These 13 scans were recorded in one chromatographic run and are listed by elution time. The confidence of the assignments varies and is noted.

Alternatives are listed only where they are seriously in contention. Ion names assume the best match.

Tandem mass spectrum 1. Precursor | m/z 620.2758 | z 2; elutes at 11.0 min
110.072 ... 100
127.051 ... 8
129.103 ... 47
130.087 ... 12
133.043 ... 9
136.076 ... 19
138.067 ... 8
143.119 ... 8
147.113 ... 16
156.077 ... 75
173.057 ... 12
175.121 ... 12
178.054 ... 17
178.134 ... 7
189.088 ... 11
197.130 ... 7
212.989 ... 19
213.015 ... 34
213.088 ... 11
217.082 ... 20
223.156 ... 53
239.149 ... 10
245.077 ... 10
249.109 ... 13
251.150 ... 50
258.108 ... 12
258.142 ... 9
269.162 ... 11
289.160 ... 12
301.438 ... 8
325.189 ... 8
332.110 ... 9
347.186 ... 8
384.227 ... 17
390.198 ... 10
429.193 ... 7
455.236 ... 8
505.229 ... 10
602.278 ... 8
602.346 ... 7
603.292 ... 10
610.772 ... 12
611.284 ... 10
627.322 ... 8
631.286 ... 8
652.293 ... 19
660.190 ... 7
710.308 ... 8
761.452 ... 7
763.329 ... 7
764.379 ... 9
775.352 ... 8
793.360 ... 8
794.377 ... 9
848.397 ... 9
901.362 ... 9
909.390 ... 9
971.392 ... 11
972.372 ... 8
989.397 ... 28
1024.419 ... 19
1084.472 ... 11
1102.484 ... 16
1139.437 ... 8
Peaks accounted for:
y1	156.077
y2	269.162
y3	429.193
y5	631.286
y8	989.397
y9	1102.484
b2	251.150
b6	710.308
b8	971.392
b9	1084.472
y1-18	138.067
y8-17	972.372
b3-18	347.186
b7-18	793.360
a2	223.156
int(DT-28)	189.088
int(DT)	217.082
int(ED)	245.077
immonium H	110.072
immonium C(cam)	133.043
Interpretation: HLNEDTTC(cam)LH
How sure: 0.99
Alternatives: nothing close
Source protein: Thimet oligopeptidase isoform X1 (thop1, A0AC58GQ34)
Residues: 199-208
Neutral mass: 1238.537 Da

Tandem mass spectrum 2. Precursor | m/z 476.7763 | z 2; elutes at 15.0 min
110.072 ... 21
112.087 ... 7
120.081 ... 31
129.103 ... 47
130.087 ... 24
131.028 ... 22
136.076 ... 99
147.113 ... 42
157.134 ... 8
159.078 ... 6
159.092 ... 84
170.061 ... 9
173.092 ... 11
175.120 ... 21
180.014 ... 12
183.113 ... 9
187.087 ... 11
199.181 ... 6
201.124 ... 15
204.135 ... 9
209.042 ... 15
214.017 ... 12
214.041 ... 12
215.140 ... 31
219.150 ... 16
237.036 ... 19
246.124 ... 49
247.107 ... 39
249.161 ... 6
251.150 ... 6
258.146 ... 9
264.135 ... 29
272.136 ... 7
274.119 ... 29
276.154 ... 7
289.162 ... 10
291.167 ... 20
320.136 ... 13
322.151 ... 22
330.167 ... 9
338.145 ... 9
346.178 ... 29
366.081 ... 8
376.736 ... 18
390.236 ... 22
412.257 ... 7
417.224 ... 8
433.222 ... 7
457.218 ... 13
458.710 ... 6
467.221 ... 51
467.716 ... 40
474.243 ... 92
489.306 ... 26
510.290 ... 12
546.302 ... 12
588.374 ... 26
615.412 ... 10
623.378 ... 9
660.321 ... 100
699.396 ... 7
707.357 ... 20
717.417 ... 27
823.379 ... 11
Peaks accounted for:
y1	147.113
y2	276.154
y5	615.412
y6^2	376.736
y7^2	412.257
b3	338.145
y1-18	129.103
y1-17	130.087
y2-18	258.146
b3-18	320.136
b4-18	433.222
b5-18	546.302
a2	173.092
immonium H	110.072
Interpretation: EAHILLEK
How sure: 0.85
Alternatives: nothing close
Source protein: cGMP-dependent protein kinase 1 isoform X1 (prkg3, A0AC58I722)
Residues: 473-480
Neutral mass: 951.538 Da

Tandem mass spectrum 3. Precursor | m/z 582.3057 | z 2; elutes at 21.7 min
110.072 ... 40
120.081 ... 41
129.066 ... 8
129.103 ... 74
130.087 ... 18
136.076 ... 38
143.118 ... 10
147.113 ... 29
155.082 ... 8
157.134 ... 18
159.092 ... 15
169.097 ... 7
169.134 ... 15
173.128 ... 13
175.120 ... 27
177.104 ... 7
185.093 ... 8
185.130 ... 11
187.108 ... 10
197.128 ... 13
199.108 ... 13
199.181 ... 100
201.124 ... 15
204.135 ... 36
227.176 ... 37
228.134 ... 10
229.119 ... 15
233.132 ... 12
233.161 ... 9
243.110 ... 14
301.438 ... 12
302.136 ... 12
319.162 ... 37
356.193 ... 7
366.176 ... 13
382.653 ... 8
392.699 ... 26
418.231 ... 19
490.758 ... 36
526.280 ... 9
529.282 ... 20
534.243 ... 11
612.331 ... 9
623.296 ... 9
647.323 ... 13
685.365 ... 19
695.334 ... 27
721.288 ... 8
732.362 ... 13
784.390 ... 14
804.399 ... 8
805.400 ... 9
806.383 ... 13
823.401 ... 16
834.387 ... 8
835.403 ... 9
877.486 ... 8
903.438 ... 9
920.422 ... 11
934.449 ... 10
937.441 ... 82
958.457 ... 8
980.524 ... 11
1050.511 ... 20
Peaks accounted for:
y1	147.113
y2	204.135
y3	319.162
y4	418.231
y6	695.334
y7	823.401
y8	937.441
b2	227.176
y1-18	129.103
y1-17	130.087
y2-17	187.108
y3-17	302.136
y8-17	920.422
a2	199.181
int(LN)	228.134
int(NQ)	243.110
int(LNQ)	356.193
immonium Y	136.076
Interpretation: ILNQNYVN(deam)GK
How sure: 0.99
Alternatives: nothing close
Neutral mass: 1162.597 Da

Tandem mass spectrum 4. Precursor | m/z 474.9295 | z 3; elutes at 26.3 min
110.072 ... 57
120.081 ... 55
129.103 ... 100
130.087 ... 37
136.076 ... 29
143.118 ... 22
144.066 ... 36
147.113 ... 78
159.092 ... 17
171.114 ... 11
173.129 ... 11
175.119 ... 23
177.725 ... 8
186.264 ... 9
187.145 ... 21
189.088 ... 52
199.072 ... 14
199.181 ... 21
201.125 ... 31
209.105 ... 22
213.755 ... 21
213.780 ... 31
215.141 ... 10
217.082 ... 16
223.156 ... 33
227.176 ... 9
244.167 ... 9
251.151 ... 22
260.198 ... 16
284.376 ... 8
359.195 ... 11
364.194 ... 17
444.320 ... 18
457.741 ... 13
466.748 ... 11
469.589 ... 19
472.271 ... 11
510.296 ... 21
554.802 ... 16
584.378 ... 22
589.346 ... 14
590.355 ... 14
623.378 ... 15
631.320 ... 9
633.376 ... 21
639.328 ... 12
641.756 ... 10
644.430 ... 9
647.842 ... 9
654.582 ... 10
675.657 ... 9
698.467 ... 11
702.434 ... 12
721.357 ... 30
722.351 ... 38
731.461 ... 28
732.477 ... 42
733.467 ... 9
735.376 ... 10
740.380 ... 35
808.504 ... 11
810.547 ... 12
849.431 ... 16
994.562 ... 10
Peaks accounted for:
y1	147.113
y2	260.198
y4	510.296
y5	623.378
y6	808.504
y8	994.562
y9^2	554.802
y10^2	647.842
y1-18	129.103
y1-17	130.087
y10-17^2	639.328
immonium Y	136.076
immonium W	159.092
Interpretation: KWNGEK(cam)LSYLK
How sure: 0.55
Alternatives: KWNGE(cam)KLSYLK (prob. 0.15)
Neutral mass: 1421.767 Da

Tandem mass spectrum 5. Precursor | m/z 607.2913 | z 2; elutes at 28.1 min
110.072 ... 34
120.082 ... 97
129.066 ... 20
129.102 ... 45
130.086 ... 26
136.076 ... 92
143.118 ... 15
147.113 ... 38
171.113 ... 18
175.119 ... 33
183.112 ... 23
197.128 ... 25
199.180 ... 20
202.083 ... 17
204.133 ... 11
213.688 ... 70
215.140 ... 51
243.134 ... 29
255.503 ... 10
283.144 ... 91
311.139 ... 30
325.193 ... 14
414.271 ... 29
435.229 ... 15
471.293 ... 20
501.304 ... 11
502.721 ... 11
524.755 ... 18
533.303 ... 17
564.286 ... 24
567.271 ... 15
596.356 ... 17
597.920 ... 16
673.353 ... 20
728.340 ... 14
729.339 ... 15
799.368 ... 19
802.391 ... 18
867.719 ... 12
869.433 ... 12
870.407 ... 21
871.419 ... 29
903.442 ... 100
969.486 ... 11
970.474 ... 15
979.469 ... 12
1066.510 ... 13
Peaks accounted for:
y1	147.113
y4	414.271
y5	501.304
y6	673.353
y7	802.391
y8	903.442
y9	1066.510
b2	311.139
y1-18	129.102
y1-17	130.086
y9-18^2	524.755
a2	283.144
int(GL-28)	143.118
int(GL)	171.113
immonium F	120.082
immonium Y	136.076
Interpretation: FYTED(cam)SPGLK
How sure: 0.75
Alternatives: nothing close
Neutral mass: 1212.568 Da

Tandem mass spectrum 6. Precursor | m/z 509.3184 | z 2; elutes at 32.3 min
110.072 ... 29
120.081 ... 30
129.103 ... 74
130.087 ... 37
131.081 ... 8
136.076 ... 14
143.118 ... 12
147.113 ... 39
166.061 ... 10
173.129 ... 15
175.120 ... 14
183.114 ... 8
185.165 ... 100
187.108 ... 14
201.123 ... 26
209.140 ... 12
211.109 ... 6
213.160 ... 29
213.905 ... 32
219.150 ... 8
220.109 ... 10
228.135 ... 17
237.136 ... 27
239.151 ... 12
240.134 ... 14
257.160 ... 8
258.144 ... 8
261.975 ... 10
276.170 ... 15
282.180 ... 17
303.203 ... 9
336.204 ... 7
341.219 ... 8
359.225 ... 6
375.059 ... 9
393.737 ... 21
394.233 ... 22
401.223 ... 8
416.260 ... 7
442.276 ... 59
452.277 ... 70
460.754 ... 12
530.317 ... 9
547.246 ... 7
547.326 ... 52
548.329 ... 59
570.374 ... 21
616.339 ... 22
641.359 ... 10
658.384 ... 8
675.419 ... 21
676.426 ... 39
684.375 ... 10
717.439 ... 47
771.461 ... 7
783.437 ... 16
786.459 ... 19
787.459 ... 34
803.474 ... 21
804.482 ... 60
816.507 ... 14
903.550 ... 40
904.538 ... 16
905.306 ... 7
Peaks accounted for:
y1	175.120
y4	442.276
y5	570.374
y6	717.439
y6^2	359.225
y7	816.507
y8	903.550
y8^2	452.277
b2	201.123
b2-18	183.114
b3-18	282.180
a2	173.129
immonium F	120.081
Interpretation: ISVFKPGLR picked at isotope +1
How sure: 0.99
Alternatives: nothing close
Source protein: Single-stranded DNA-binding protein, mitochondrial (ssbp1, B8A5I7)
Residues: 86-94
Neutral mass: 1016.622 Da (M+1 peak)

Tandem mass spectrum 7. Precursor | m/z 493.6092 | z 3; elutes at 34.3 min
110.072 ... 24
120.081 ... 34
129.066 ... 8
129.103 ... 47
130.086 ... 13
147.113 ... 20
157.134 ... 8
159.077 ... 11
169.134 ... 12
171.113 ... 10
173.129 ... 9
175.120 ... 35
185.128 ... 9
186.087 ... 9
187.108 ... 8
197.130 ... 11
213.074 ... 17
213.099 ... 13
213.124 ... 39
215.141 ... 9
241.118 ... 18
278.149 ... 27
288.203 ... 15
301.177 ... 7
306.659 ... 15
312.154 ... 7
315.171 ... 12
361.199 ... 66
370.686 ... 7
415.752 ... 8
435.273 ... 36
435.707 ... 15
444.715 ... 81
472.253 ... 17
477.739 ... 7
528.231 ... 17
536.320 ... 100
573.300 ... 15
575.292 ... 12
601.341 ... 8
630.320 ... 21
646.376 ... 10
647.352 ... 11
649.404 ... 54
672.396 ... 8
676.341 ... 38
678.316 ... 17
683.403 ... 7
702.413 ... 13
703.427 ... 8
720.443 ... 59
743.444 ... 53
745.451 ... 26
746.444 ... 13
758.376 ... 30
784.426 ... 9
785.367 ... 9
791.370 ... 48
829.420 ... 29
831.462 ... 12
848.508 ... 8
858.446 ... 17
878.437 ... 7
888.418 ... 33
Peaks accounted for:
y1	175.120
y2	288.203
y3	435.273
y4	536.320
y5	649.404
y6	720.443
y7	848.508
b5	472.253
b6	573.300
b7	630.320
b8	758.376
b9	829.420
y7-18^2	415.752
b6-18^2	278.149
b7-18^2	306.659
b8-18^2	370.686
immonium F	120.081
Interpretation: KGGTQTGQALTFIR picked at isotope +1
How sure: 0.99
Alternatives: nothing close
Source protein: Collagen alpha-6(VI) chain isoform X1 (LOC100535278, A0AC58H351)
Residues: 313-326
Neutral mass: 1477.806 Da (M+1 peak)

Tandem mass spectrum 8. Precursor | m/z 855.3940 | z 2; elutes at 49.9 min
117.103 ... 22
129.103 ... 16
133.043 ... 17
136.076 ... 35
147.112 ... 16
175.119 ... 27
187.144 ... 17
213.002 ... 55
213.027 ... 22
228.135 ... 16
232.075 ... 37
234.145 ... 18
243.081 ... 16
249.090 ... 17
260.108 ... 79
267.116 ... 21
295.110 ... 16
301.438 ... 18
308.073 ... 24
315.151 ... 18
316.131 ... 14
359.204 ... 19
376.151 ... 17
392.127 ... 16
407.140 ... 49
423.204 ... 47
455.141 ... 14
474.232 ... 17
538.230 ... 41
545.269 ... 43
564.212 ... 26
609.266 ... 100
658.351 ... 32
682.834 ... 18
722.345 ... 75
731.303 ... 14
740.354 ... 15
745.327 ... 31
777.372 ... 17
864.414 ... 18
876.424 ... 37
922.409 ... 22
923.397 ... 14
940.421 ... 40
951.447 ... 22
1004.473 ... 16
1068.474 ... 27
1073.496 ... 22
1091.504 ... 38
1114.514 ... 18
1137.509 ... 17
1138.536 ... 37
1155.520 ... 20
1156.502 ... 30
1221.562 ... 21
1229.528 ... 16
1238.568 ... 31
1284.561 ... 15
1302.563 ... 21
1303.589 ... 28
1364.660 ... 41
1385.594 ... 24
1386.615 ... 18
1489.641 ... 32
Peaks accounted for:
y1	147.112
y2	234.145
y13	1364.660
y13^2	682.834
b2	232.075
y1-18	129.103
immonium C(cam)	133.043
Interpretation: AC(cam)NPESNTAGLDVFSK
How sure: 0.60
Alternatives: nothing close
Neutral mass: 1708.773 Da

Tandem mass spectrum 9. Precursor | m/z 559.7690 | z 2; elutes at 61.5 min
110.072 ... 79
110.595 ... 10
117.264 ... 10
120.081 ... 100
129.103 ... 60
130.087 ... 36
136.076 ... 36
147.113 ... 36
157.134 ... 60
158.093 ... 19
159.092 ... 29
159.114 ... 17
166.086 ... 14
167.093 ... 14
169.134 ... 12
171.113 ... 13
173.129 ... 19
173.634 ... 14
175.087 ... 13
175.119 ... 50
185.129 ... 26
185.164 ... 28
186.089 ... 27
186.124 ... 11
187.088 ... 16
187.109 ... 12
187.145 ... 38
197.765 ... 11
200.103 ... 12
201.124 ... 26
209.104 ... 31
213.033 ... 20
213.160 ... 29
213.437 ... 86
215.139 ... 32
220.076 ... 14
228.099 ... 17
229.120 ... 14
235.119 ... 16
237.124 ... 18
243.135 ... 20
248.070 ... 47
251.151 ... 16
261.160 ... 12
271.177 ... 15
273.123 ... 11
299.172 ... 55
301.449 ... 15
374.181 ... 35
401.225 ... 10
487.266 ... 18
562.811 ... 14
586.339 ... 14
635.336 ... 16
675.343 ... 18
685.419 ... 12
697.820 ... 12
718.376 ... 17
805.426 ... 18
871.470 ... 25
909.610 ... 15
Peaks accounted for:
y1	166.086
y2	237.124
y3	374.181
y4	487.266
y5	586.339
y8	871.470
b2	248.070
a2	220.076
immonium H	110.072
immonium F	120.081
Interpretation: SC(cam)ADVVLHAF
How sure: 0.90
Alternatives: nothing close
Source protein: Carboxypeptidase (si:ch211-122f10.4, F1QYP6)
Residues: 249-258
Neutral mass: 1117.523 Da

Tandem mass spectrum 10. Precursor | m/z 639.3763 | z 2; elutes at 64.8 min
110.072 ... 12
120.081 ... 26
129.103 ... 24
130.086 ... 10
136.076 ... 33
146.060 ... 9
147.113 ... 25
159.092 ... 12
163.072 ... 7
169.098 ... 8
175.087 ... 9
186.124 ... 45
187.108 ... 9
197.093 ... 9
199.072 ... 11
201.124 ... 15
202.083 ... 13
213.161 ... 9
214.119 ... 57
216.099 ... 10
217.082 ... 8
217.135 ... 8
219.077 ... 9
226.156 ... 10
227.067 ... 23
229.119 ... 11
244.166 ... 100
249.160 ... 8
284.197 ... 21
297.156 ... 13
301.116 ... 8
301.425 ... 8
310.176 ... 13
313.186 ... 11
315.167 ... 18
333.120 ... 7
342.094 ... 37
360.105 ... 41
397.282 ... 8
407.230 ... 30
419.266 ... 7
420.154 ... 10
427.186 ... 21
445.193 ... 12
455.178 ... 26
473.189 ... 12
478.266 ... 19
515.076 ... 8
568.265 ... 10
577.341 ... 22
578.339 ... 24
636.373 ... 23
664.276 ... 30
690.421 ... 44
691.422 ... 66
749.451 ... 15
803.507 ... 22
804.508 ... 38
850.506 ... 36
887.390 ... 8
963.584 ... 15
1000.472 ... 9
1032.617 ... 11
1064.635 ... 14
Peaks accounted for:
y1	147.113
y2	310.176
y6	636.373
y7	749.451
y8	850.506
y9	963.584
y10	1064.635
b2	214.119
b3	315.167
y1-18	129.103
y1-17	130.086
b2-17	197.093
b3-18	297.156
a2	186.124
immonium Y	136.076
Interpretation: VNTLTLGGLVYK
How sure: 0.99
Alternatives: nothing close
Source protein: Fatty acid binding protein 1-B.1 (fabp1b.1, Q4VBT1)
Residues: 110-121
Neutral mass: 1276.738 Da

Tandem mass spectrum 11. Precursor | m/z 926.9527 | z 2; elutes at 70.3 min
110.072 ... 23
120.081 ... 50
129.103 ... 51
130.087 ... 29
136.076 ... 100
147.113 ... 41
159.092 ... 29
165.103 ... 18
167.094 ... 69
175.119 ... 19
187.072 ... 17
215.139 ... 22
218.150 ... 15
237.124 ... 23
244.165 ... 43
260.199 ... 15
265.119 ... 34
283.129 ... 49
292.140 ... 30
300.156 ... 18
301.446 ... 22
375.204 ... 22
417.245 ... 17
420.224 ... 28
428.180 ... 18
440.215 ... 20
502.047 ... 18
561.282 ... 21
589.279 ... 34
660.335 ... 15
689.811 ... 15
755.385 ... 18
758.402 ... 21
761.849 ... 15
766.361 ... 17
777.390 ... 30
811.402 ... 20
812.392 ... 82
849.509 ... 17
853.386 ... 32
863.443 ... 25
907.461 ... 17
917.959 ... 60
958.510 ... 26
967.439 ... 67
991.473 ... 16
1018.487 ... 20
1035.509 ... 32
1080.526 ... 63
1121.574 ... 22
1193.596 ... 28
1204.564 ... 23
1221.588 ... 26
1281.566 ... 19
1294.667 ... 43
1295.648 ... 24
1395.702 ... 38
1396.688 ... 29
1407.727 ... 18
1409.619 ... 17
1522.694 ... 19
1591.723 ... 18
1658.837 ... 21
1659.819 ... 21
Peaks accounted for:
y2	283.129
b7	758.402
b9	958.510
b10	1121.574
b13	1407.727
y2-18	265.119
y3-18	428.180
b12-17^2	660.335
b14-17^2	777.390
parent-18^2	917.959
immonium Y	136.076
Interpretation: KATSELQSLYNTAYTY
How sure: 0.80
Alternatives: nothing close
Neutral mass: 1851.891 Da

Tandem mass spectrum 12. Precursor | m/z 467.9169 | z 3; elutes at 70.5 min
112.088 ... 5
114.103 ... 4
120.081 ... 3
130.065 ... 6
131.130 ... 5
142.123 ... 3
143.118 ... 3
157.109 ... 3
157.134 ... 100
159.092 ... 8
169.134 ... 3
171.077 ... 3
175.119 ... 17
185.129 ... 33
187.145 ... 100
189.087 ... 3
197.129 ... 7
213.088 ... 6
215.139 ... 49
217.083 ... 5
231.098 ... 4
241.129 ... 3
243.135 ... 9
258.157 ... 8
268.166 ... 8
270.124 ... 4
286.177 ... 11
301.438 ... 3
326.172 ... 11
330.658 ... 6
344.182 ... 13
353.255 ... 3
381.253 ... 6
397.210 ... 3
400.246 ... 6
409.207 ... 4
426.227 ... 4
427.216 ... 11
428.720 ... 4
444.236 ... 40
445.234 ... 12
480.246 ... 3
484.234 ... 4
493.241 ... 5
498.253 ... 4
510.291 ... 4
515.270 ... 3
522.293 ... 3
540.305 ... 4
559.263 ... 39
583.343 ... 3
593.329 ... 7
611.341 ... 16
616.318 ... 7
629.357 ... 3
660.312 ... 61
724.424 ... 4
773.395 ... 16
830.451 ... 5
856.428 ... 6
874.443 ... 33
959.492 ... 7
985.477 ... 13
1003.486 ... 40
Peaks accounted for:
y1	175.119
y2	258.157
y3	444.236
y4	559.263
y5	660.312
y5^2	330.658
y6	773.395
y7	874.443
y8	1003.486
b2	185.129
b3	286.177
b6	629.357
y1-18	157.109
y2-17	241.129
y3-18	426.227
y7-18	856.428
y7-18^2	428.720
y8-18	985.477
y8-18^2	493.241
b3-18	268.166
b4-18	381.253
b5-18	510.291
b6-18	611.341
b7-18	724.424
a2	157.134
int(LT-28)	187.145
int(TD-28)	189.087
int(LT-18)	197.129
int(ET-18)	213.088
int(LT)	215.139
int(TD)	217.083
int(ET)	231.098
int(LE)	243.135
int(WT(-h2o))	270.124
int(TLE-18)	326.172
int(TLE)	344.182
immonium R-17	112.088
immonium W	159.092
Interpretation: ALTLETLTDWT(-h2o)R
How sure: 0.90
Alternatives: nothing close
Source protein: Serpin B6 (serpinb1l3, Q7T309)
Residues: 250-261
Neutral mass: 1400.729 Da

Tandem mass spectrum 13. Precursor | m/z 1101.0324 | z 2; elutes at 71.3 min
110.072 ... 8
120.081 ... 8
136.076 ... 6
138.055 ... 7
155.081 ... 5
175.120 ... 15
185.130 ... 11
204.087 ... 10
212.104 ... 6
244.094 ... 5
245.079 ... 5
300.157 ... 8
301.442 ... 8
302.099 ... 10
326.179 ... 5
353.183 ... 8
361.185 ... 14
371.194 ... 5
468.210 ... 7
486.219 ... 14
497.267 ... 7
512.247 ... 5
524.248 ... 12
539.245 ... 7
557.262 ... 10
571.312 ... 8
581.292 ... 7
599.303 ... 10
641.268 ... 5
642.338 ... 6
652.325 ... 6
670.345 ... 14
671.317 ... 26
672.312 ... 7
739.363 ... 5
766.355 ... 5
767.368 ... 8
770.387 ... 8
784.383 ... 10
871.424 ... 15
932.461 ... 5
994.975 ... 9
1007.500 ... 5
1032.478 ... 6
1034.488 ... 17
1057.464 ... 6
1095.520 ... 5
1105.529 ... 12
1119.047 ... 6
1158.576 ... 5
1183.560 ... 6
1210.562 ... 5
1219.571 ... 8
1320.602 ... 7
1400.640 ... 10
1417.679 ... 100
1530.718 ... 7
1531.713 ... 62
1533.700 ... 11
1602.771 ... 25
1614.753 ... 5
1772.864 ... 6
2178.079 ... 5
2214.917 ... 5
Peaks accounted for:
y1	175.120
y3	361.185
y4	524.248
y5	671.317
y6	770.387
y7	871.424
y8	1034.488
y9	1105.529
y10	1219.571
y11	1320.602
y12	1417.679
y13	1531.713
y13^2	766.355
y14	1602.771
y16	1772.864
b2	185.130
b3	300.157
b5	486.219
b6	599.303
b7	670.345
b8	784.383
b15	1530.718
y12-17	1400.640
b5-18	468.210
b6-18	581.292
b7-18	652.325
b8-17	767.368
a6	571.312
int(NP)	212.104
int(DE)	245.079
int(DEG)	302.099
int(EGLA)	371.194
immonium F	120.081
immonium Y	136.076
Interpretation: ALDEGLANPTNAYTVFYGER
How sure: 0.99
Alternatives: nothing close
Neutral mass: 2200.050 Da

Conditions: The sample is from Danio rerio. Sample details: material: gastrointestinal tract. Digestion was done with trypsin. Run on Q Exactive HF, fragmented with HCD.